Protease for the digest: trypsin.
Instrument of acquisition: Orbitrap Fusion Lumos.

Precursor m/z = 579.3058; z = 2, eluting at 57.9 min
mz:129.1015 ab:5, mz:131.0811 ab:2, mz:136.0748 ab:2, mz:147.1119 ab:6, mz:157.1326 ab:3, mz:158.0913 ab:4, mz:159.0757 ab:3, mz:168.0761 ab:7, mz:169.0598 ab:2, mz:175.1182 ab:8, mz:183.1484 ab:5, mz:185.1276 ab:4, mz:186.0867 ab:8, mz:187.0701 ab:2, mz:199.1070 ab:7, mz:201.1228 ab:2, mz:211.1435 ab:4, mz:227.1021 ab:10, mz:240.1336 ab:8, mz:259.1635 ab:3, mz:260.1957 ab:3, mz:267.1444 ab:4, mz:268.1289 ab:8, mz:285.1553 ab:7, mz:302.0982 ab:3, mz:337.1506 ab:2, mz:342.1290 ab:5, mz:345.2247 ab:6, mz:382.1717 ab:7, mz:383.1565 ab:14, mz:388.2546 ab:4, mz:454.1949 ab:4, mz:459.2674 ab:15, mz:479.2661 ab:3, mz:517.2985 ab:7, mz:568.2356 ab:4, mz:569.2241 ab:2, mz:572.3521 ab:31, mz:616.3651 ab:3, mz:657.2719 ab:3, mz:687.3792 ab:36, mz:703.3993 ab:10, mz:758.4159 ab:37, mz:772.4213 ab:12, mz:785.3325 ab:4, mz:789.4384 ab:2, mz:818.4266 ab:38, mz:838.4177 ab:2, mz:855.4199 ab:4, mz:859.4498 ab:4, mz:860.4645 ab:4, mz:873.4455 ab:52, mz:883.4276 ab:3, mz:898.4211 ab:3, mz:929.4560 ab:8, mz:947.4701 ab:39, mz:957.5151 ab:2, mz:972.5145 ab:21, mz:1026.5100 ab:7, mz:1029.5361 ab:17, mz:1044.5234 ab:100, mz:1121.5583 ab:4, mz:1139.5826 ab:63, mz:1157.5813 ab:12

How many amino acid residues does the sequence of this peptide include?
Residues: 10.

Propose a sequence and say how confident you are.
LPEDSVEQLK
Confidence: firm

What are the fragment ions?
129.10 -> y1-H2O; 147.11 -> y1; 183.15 -> a2; 211.14 -> b2; 260.20 -> y2; 342.13 -> int PED; 388.25 -> y3; 517.30 -> y4; 616.37 -> y5; 657.27 -> int PEDSVE; 703.40 -> y6; 818.43 -> y7; 898.42 -> b8; 929.46 -> y8-H2O; 947.47 -> y8; 1026.51 -> y9-H2O; 1044.52 -> y9
Apparently also in the isolation window: QGVDADINGLR (2+, m/z 579.30): 175.12 -> y1; 186.09 -> b2; 285.16 -> b3; 345.22 -> y3; 459.27 -> y4; 572.35 -> y5; 687.38 -> y6; 758.42 -> y7; 873.45 -> y8; 972.51 -> y9; 1029.54 -> y10